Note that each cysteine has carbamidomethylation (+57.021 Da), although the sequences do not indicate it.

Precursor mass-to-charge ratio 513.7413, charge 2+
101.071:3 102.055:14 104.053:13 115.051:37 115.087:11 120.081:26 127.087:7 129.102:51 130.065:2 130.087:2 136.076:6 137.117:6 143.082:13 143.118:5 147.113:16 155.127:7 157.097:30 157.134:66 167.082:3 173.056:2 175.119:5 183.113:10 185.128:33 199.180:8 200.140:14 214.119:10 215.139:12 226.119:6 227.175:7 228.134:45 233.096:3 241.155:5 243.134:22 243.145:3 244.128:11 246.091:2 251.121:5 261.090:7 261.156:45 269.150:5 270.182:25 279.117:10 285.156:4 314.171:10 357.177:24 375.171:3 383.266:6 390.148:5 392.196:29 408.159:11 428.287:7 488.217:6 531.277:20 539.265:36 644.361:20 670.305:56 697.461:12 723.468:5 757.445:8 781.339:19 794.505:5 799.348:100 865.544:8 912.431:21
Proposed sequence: [Carbamyl]-AIEMFMNK, probability 0.99
Mods: carbamylation on the N-terminus | Mass error: +0.6 ppm | Matched intensity: 63% | From protein: Bystin (BYSL, Q13895) | Residues: 132-139 | Taxon: Homo sapiens
Fragment annotation: 147.113 [y1], 261.156 [y2], 392.196 [y3], 539.265 [y4], 670.305 [y5], 799.348 [y6], 912.431 [y7], 115.051 [b1], 228.134 [b2], 357.177 [b3], 488.217 [b4], 129.102 [y1-H2O], 130.087 [y1-NH3], 243.145 [y2-H2O], 244.128 [y2-NH3], 375.171 [y3-NH3], 781.339 [y6-H2O], 200.140 [a2], 215.139 [internal IE-CO], 233.096 [internal EM-CO], 243.134 [internal IE], 246.091 [internal MN], 251.121 [internal MF-CO], 261.090 [internal EM], 279.117 [internal MF], 390.148 [internal EMF-H2O], 408.159 [internal EMF], 102.055 [immonium E], 104.053 [immonium M], 120.081 [immonium F]

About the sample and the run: This sample is of Homo sapiens origin. Sample conditions: material: cells; strain: 143B.TK- and its rho0 derivative (mixed); method: SILAC labelling, Q Exactive; silac mix: rho0 cells versus parental 143B.TK- cells. Digestion protease: trypsin. The fragmentation method was HCD.